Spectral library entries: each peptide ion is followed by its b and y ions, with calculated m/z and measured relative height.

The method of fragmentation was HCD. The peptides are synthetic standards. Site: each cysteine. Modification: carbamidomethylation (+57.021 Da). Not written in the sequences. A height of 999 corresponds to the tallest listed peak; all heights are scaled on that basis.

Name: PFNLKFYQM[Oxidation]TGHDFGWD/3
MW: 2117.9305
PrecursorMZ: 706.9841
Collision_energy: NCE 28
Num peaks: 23
134.045 927 y_1
245.128 669 b_2
320.124 376 y_2
359.171 679 b_3
377.146 63 y_3
472.255 329 b_4
593.292 57 b_9^2+
600.350 231 b_5
740.856 115 b_12^2+
798.369 412 b_13^2+
824.348 106 y_13^2+
833.321 68 y_7
871.903 238 b_14^2+
900.414 999 b_15^2+
910.482 96 b_7
934.369 154 y_8
937.912 255 y_15^2+
993.454 142 b_16^2+
1011.446 171 y_16^2+
1038.541 124 b_8
1081.404 79 y_9
1185.576 82 b_9
1519.595 67 y_12

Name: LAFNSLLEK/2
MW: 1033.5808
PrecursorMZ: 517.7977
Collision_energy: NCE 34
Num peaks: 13
147.113 121 y_1
185.128 469 b_2
276.155 166 y_2
332.197 11 b_3
389.239 250 y_3
425.737 32 y_7^2+
502.324 115 y_4
533.272 43 b_5
589.356 289 y_5
646.356 36 b_6
703.398 466 y_6
850.467 999 y_7
921.504 538 y_8

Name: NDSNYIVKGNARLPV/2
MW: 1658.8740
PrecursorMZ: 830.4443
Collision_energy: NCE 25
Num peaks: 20
215.139 245 y_2
230.077 89 b_2
328.223 82 y_3
431.152 143 b_4
594.215 412 b_5
615.372 153 y_11^2+
666.836 139 b_12^2+
669.404 132 y_6
672.393 187 y_12^2+
707.299 280 b_6
715.909 999 y_13^2+
723.378 602 b_13^2+
726.426 890 y_7
773.423 91 y_14^2+
806.368 103 b_7
854.521 679 y_8
953.589 815 y_9
991.484 77 b_9
1066.673 341 y_10
1229.736 127 y_11

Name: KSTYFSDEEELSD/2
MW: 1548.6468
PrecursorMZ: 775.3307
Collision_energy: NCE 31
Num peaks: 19
134.045 164 y_1
216.134 41 b_2
221.077 987 y_2
317.182 39 b_3
334.161 68 y_3
463.203 12 y_4
479.711 19 b_8^2+
480.245 103 b_4
544.233 32 b_9^2+
608.754 31 b_10^2+
627.314 194 b_5
708.812 31 b_12^2+
714.346 112 b_6
829.373 181 b_7
923.348 14 y_8
958.415 205 b_8
1087.458 422 b_9
1216.500 999 b_10
1329.584 185 b_11

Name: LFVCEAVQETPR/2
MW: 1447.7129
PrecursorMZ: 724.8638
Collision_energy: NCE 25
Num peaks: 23
175.119 23 y_1
261.160 999 b_2
272.172 370 y_2
360.228 236 b_3
373.219 272 y_3
502.262 226 y_4
520.259 80 b_4
545.253 278 y_9^2+
594.788 402 y_10^2+
630.321 566 y_5
649.301 72 b_5
668.322 64 y_11^2+
720.339 144 b_6
729.389 365 y_6
800.426 440 y_7
819.407 102 b_7
929.469 435 y_8
947.466 36 b_8
1076.508 48 b_9
1089.499 741 y_9
1177.556 41 b_10
1188.568 417 y_10
1335.636 19 y_11

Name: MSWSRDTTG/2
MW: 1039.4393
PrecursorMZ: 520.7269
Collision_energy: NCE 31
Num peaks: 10
177.087 127 y_2
219.080 273 b_2
411.691 72 y_7^2+
549.263 83 y_5
636.295 606 y_6
648.292 40 b_5
763.319 44 b_6
822.374 888 y_7
864.367 127 b_7
909.406 999 y_8

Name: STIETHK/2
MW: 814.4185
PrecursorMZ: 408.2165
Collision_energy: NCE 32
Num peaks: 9
147.113 412 y_1
189.087 574 b_2
284.172 500 y_2
314.177 78 y_5^2+
364.701 221 y_6^2+
385.219 521 y_3
514.262 999 y_4
627.346 940 y_5
728.394 71 y_6

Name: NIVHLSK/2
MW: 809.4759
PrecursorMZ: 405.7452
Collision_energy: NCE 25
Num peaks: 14
147.113 45 y_1
228.134 276 b_2
234.145 60 y_2
242.648 13 y_4^2+
292.182 35 y_5^2+
327.203 34 b_3
347.229 126 y_3
348.724 111 y_6^2+
464.262 33 b_4
484.288 214 y_4
577.346 28 b_5
583.356 999 y_5
664.378 25 b_6
696.440 51 y_6

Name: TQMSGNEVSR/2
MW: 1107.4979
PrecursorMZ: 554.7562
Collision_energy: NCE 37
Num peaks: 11
175.119 90 y_1
230.114 557 b_2
262.151 81 y_2
361.154 20 b_3
361.219 96 y_3
490.262 54 y_4
604.305 54 y_5
661.326 195 y_6
748.358 573 y_7
879.399 999 y_8
1007.457 10 y_9

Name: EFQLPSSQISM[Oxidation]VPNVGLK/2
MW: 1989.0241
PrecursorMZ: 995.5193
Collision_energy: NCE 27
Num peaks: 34
147.113 39 y_1
260.197 22 y_2
277.118 43 b_2
317.218 201 y_3
405.177 999 b_3
416.287 46 y_4
518.261 244 b_4
530.330 20 y_5
615.314 25 b_5
627.382 764 y_6
644.850 9 y_12^2+
688.366 5 y_13^2+
702.346 10 b_6
726.451 116 y_7
736.893 565 y_14^2+
789.378 20 b_7
793.435 184 y_15^2+
857.464 19 y_16^2+
873.486 54 y_8
917.436 40 b_8
930.998 4 y_17^2+
960.518 252 y_9
1030.520 43 b_9
1073.602 116 y_10
1117.552 8 b_10
1201.661 49 y_11
1264.588 11 b_11
1288.693 53 y_12
1363.656 48 b_12
1375.725 50 y_13
1472.778 810 y_14
1585.862 52 y_15
1673.820 7 b_15
1713.920 4 y_16